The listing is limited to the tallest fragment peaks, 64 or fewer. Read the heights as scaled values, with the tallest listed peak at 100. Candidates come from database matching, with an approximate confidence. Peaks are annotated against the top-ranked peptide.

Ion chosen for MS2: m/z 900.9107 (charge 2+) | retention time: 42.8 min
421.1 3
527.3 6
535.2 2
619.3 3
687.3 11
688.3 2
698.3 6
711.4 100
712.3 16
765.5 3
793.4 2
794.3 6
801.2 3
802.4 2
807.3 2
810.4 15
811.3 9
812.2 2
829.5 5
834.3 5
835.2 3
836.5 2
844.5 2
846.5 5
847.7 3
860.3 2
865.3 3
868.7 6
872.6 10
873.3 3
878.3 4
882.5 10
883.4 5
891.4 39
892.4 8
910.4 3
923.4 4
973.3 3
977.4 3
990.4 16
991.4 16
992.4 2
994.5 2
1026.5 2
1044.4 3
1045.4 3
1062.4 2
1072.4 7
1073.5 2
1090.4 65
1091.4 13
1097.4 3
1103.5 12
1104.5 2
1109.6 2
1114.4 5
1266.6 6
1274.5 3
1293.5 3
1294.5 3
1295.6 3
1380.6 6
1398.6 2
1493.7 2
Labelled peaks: 421.1 = b(3) | 527.3 = y(5) | 535.2 = b(4) | 687.3 = y(6) | 688.3 = y(6) isotope | 698.3 = b(5) | 793.4 = b(6)-H2O | 794.3 = b(6)-NH3 | 811.3 = b(6) | 812.2 = b(6) isotope | 834.3 = y(7) | 835.2 = y(7) isotope | 873.3 = y(8)-H2O | 882.5 = a(7) | 891.4 = y(8) | 910.4 = b(7) | 973.3 = y(9)-NH3 | 990.4 = y(9) | 1097.4 = b(9)-NH3 | 1103.5 = y(10) | 1104.5 = y(10) isotope | 1114.4 = b(9) | 1266.6 = y(11) | 1274.5 = b(10) | 1380.6 = y(12) | 1493.7 = y(13)
Peptide matches:
  M(ox)C(cam)LNYLVGFC(cam)PEGPK (0.99)
Modifications: oxidation on M1, carbamidomethylation on C2 and carbamidomethylation on C10 | Calculated mass: 1799.8045 Da | Precursor error: +1.3 ppm | Explained intensity: 34% | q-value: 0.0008 | Measured neutral mass: 1799.807 Da

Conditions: Conditions of this sample: run type: standard; material: synthetic tryptic peptide pool. Instrument: Orbitrap Fusion ETD, CID. The fragment scans are low resolution (about ±0.5 m/z). These are synthetic peptides, not a digest.